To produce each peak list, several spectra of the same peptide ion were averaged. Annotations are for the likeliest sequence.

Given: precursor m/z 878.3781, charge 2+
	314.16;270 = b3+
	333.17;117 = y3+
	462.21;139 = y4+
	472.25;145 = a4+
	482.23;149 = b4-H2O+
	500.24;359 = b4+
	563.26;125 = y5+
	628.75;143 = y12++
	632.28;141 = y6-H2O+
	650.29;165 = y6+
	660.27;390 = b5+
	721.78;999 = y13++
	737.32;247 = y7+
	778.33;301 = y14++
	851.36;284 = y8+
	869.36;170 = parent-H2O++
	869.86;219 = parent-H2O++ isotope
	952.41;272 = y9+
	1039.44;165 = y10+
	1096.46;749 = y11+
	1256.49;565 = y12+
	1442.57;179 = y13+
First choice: EAIWC(cam)GSTNSSTEEGK (high)
PTMs: carbamidomethylation on C5 | Elemental formula: C71H110N20O30S | Matched intensity: 100% | Backbone bonds with an ion: 12 of 15 | Residues whose order the peaks leave open: E1-A2, E14-K16

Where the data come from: Taxon: Zea mays. Fragment ions were generated by CID.